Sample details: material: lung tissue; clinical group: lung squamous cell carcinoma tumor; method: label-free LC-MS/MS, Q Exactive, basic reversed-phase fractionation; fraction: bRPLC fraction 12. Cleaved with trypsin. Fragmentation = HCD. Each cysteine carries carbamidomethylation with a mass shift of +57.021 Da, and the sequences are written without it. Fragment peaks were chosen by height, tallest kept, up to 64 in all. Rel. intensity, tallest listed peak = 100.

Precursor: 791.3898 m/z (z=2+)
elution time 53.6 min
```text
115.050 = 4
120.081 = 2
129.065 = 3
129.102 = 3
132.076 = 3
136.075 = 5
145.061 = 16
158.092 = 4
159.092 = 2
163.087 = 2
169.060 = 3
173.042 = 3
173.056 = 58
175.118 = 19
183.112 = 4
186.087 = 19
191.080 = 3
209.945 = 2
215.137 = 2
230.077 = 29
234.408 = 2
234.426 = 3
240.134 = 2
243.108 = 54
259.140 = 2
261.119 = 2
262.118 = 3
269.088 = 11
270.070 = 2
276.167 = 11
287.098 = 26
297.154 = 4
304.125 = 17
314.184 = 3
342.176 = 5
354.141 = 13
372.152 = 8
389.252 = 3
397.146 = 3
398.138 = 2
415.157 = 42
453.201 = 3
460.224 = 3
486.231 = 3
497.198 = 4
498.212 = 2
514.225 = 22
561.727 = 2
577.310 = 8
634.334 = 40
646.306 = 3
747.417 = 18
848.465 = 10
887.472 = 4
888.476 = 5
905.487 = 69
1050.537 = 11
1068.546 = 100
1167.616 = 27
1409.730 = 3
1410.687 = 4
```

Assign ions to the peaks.
y1 +R 175.118 | y2 +T 276.167 | y3 +L 389.252 | y5 +GM 577.310 | y6 +G 634.334 | y7 +L 747.417 | y8 +T 848.465 | y9 +G 905.487 | y10 +Y 1068.546 | y11 +V 1167.616 | y14 +GGQ 1409.730 | b1 +[Carbamyl]-E 173.056 | b2 +G 230.077 | b3 +G 287.098 | b4 +Q 415.157 | b5 +V 514.225 | y1-17 158.092 | y2-17 259.140 | y9-18 887.472 | y10-18 1050.537 | b3-18 269.088 | b4-18 397.146 | b5-17 497.198 | a1 145.061 | a5 486.231 | internal-GG 115.050 | internal-GQ 186.087 | internal-TL 215.137 | internal-GGQ 243.108 | internal-GGQV 342.176 | imm. Y 136.075

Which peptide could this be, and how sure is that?
[Carbamyl]-EGGQVYGTLGGMLTR
Probability correct: 0.99